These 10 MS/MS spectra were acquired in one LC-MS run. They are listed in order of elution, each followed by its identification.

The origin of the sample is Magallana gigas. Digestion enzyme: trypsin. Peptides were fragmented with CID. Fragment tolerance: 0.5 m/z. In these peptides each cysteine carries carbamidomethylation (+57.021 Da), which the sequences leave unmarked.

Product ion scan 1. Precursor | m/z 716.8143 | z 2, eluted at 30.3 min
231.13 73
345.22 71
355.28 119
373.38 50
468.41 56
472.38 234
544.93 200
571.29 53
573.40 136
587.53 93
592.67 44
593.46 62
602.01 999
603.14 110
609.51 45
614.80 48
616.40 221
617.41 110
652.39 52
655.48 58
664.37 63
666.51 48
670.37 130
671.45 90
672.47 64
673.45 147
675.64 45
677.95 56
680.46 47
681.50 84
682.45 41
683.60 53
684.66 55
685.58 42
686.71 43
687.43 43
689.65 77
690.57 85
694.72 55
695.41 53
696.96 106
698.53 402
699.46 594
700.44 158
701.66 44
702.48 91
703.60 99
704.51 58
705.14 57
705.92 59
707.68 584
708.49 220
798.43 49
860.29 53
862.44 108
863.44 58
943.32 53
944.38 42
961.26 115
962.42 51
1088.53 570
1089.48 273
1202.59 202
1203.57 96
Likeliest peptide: TENPECETPVEK (near certain)
Calculated monoisotopic mass: 1431.6188 Da; Mass error: -3.3 ppm; Backbone bonds with an ion: 7 of 11; Source protein: FYVE, RhoGEF and PH domain-containing protein 1 (CGI_10026329, K1QY29); Residues: 285-296; Precursor neutral mass: 1431.614 Da
What each peak is: 231.13 b2; 345.22 b3; 472.38 y4; 544.93 y9++; 571.29 b5; 573.40 y5; 602.01 y10++; 666.51 y11++; 702.48 y6; 707.68 prec-H2O++; 860.29 b7; 862.44 y7; 863.44 y7 isotope; 943.32 b8-H2O; 961.26 b8; 962.42 b8 isotope; 1088.53 y9; 1089.48 y9 isotope; 1202.59 y10; 1203.57 y10 isotope

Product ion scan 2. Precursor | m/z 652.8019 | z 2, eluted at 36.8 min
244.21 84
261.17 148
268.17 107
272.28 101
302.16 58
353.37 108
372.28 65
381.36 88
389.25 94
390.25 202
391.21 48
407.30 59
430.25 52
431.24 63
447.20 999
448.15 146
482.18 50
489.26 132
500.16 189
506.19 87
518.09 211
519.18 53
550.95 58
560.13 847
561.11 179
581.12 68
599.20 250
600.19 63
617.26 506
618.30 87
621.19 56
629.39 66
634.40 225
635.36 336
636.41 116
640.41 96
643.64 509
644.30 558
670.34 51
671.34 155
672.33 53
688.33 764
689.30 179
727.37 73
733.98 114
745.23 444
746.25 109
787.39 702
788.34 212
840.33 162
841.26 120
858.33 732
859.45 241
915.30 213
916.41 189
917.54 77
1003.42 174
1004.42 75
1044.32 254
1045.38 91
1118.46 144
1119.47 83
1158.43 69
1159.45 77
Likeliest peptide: GEDSEVQIGENK (near certain)
Calculated monoisotopic mass: 1303.5892 Da; Mass error: +0.0 ppm; Backbone bonds with an ion: 10 of 11; Precursor neutral mass: 1303.589 Da
What each peak is: 261.17 y2; 302.16 b3; 390.25 y3; 391.21 y3 isotope; 430.25 y4-NH3; 447.20 y4; 448.15 y4 isotope; 500.16 b5-H2O; 518.09 b5; 519.18 b5 isotope; 560.13 y5; 561.11 y5 isotope; 599.20 b6-H2O; 617.26 b6; 618.30 b6 isotope; 643.64 prec-H2O++; 670.34 y6-H2O; 688.33 y6; 689.30 y6 isotope; 727.37 b7-H2O; 745.23 b7; 746.25 b7 isotope; 787.39 y7; 788.34 y7 isotope; 840.33 b8-H2O; 858.33 b8; 859.45 b8 isotope; 915.30 b9; 916.41 y8; 917.54 y8 isotope; 1003.42 y9; 1004.42 y9 isotope; 1044.32 b10; 1045.38 b10 isotope; 1118.46 y10; 1119.47 y10 isotope; 1158.43 b11

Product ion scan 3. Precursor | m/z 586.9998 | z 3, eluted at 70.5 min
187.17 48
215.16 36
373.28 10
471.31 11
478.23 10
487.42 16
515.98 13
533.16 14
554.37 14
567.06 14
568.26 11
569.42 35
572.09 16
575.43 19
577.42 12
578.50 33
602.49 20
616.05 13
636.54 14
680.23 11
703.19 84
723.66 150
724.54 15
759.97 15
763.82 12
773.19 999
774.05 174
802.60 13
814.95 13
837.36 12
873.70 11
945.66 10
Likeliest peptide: TIVSSTGALSLEKVPEK (very likely)
Calculated monoisotopic mass: 1757.9775 Da; Mass error: +0.1 ppm; Backbone bonds with an ion: 2 of 16; Precursor neutral mass: 1757.978 Da
What each peak is: 215.16 b2; 723.66 y14++; 773.19 y15++

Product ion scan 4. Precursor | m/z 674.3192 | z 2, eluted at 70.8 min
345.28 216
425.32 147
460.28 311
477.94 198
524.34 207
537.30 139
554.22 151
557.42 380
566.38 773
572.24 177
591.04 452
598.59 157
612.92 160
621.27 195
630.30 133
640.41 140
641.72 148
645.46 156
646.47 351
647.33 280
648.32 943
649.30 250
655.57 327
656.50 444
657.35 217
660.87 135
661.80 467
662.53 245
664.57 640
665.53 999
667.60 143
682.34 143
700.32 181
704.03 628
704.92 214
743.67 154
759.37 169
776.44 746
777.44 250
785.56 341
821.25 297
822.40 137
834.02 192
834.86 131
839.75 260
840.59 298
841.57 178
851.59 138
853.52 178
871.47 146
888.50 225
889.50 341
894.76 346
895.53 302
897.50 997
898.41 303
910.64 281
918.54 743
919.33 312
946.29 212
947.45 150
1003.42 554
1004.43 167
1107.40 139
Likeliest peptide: TDQGGLQGMDLGR (near certain)
Calculated monoisotopic mass: 1346.6249 Da; Mass error: -0.8 ppm; Backbone bonds with an ion: 6 of 12; Precursor neutral mass: 1346.624 Da
What each peak is: 345.28 y3; 460.28 y4; 554.22 b6-H2O; 566.38 y11++; 572.24 b6; 630.30 y6-H2O; 648.32 y6; 649.30 y6 isotope; 665.53 prec-H2O++; 682.34 b7-H2O; 700.32 b7; 759.37 y7-NH3; 776.44 y7; 777.44 y7 isotope; 888.50 b9; 889.50 y8; 1003.42 y10 or b10

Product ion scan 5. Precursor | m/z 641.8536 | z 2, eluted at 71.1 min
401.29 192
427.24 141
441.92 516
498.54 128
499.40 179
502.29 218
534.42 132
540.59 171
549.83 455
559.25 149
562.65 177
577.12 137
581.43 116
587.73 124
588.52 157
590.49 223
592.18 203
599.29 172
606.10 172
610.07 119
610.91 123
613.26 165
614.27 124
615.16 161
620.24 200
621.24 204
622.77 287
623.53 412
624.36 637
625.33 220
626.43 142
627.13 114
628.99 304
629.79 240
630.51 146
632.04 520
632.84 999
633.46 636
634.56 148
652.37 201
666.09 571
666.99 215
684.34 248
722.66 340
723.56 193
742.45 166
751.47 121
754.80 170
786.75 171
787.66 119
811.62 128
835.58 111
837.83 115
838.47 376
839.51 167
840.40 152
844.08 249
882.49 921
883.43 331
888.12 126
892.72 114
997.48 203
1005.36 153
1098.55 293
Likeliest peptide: AITDPTPELVAR (near certain)
Calculated monoisotopic mass: 1281.6929 Da; Mass error: -0.2 ppm; Backbone bonds with an ion: 4 of 11; Precursor neutral mass: 1281.693 Da
What each peak is: 401.29 b4; 441.92 y8++; 499.40 y9++; 549.83 y10++; 599.29 b6; 632.84 prec-H2O++; 684.34 y6; 882.49 y8; 883.43 y8 isotope; 997.48 y9; 1098.55 y10

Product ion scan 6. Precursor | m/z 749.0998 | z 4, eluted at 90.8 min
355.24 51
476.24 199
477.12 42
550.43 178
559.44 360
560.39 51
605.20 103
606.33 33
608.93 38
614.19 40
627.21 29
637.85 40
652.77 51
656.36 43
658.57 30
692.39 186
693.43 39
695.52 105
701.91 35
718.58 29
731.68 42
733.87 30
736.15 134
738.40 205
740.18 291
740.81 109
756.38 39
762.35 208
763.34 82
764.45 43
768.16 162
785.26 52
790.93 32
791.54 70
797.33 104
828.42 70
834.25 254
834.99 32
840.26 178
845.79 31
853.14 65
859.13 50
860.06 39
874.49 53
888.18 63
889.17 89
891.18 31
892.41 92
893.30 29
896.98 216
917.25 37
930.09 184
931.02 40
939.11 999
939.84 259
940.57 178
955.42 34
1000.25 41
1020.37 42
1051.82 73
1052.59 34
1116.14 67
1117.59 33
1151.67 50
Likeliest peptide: RLDLPEGNDGWQAHDATPQEASEGIMR (near certain)
Calculated monoisotopic mass: 2992.3733 Da; Mass error: -1.1 ppm; Backbone bonds with an ion: 8 of 26; Source protein: Protein-glutamine gamma-glutamyltransferase K (CGI_10001021, K1QEF9); Residues: 199-225; Precursor neutral mass: 2992.370 Da
What each peak is: 476.24 y4; 477.12 y4 isotope; 559.44 y10++; 605.20 y5; 606.33 y5 isotope; 692.39 y6; 693.43 y6 isotope; 738.40 y20+++ or b20-H2O+++; 768.16 b21+++; 797.33 b22+++; 840.26 b23+++; 892.41 y8; 893.30 y8 isotope; 896.98 b25+++; 930.09 b17-H2O++; 939.11 b17++; 940.57 b26+++ or y26-H2O+++; 1020.37 y9; 1116.14 b20++; 1117.59 y10; 1151.67 b21++

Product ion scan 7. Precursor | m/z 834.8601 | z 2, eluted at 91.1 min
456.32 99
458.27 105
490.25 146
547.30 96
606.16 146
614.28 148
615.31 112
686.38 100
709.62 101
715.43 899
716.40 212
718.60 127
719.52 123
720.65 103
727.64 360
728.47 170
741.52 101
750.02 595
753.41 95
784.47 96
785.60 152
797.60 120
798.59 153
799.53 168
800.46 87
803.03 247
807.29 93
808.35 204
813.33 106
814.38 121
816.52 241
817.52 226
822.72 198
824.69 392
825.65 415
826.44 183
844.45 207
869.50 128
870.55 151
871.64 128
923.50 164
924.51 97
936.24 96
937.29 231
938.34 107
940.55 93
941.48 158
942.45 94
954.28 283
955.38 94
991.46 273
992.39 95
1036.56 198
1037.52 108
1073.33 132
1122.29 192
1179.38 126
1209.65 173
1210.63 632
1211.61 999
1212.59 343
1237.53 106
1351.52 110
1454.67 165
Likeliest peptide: VAFNDMM[Oxidation]EPQWER (very likely)
Calculated monoisotopic mass: 1667.7072 Da; Mass error: -0.9 ppm; Backbone bonds with an ion: 9 of 12; Precursor neutral mass: 1667.706 Da
What each peak is: 490.25 y3; 547.30 b5; 715.43 y5; 716.40 y5 isotope; 750.02 y11++; 785.60 y12++; 807.29 b7-H2O; 808.35 b7-NH3; 825.65 prec-H2O++; 844.45 y6; 937.29 b8-NH3; 938.34 b8-NH3 isotope; 954.28 b8; 955.38 b8 isotope; 991.46 y7; 992.39 y7 isotope; 1179.38 b10; 1237.53 y9; 1351.52 y10

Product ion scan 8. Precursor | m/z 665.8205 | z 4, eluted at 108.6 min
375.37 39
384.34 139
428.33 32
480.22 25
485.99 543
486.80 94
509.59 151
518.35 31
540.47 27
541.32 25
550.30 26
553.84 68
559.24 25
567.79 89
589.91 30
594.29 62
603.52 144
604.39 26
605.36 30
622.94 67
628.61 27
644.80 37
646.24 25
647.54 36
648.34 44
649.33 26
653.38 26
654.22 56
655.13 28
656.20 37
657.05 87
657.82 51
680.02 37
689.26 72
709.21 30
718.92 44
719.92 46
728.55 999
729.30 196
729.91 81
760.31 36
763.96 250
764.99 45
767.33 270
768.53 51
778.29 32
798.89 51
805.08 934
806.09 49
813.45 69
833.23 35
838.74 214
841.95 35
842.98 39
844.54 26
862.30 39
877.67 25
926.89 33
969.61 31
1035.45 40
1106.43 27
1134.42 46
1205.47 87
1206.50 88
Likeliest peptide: FTLDWDKEVAPNFQSDPESAVHK (near certain)
Calculated monoisotopic mass: 2659.2554 Da; Mass error: -1.0 ppm; Backbone bonds with an ion: 8 of 22; Precursor neutral mass: 2659.253 Da
What each peak is: 384.34 y7++; 485.99 y13+++; 509.59 y14+++ or b8-H2O++; 567.79 b9++; 603.52 b10++; 680.02 y12++; 728.55 y13++; 760.31 b6-H2O; 763.96 y14++; 767.33 y7; 778.29 b6; 805.08 y21+++; 813.45 y15++; 838.74 y22+++ or b22+++; 969.61 y9; 1035.45 b8; 1134.42 b9; 1205.47 b10; 1206.50 y21++

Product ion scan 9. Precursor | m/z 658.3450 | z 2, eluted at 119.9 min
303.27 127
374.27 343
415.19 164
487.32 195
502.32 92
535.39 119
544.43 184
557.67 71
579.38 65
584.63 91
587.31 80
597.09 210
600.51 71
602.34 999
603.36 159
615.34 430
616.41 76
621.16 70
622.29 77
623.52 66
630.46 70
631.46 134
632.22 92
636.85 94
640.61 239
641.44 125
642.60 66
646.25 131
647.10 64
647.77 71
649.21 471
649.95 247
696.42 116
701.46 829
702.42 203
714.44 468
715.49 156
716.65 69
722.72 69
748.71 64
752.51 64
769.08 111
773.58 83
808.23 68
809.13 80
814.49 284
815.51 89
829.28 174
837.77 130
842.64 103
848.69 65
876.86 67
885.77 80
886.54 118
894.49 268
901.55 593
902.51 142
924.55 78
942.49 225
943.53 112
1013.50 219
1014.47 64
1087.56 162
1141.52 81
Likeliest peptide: DLGESLVDLAQR (near certain)
Calculated monoisotopic mass: 1314.6779 Da; Mass error: -1.9 ppm; Backbone bonds with an ion: 9 of 11; Precursor neutral mass: 1314.675 Da
What each peak is: 303.27 y2; 374.27 y3; 415.19 b4; 487.32 y4; 502.32 b5; 544.43 y10++; 587.31 a6; 602.34 y5; 603.36 y5 isotope; 615.34 b6; 616.41 b6 isotope; 649.21 prec-H2O++; 696.42 b7-H2O; 701.46 y6; 702.42 y6 isotope; 714.44 b7; 715.49 b7 isotope; 814.49 y7; 815.51 y7 isotope; 829.28 b8; 901.55 y8; 902.51 y8 isotope; 924.55 b9-H2O; 942.49 b9; 943.53 b9 isotope; 1013.50 b10; 1014.47 b10 isotope; 1087.56 y10; 1141.52 b11

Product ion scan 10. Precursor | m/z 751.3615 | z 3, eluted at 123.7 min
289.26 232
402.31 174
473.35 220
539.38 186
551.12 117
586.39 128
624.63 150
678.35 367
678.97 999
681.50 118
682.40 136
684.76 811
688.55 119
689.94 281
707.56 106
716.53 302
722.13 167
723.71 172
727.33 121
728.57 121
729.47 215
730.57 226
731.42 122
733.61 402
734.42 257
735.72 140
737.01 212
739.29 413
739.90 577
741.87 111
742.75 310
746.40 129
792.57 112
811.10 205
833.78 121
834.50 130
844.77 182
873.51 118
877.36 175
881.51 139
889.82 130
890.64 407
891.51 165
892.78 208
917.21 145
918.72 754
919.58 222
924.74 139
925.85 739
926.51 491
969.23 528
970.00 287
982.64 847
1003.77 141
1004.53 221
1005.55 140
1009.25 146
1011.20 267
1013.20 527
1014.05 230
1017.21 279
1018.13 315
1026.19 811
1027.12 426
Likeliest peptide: QLYTQQEIQDQMCLALGGR (very likely)
Calculated monoisotopic mass: 2251.0725 Da; Mass error: -4.4 ppm; Backbone bonds with an ion: 10 of 18; Precursor neutral mass: 2251.063 Da
What each peak is: 289.26 y3; 402.31 y4; 473.35 y5; 586.39 y6; 624.63 b10++ or y11++; 681.50 y12++; 688.55 b11++; 746.40 y7; 833.78 b13++; 877.36 y8; 890.64 b14++; 924.74 y16++; 925.85 b15++; 982.64 b16++; 1004.53 b8; 1011.20 b17++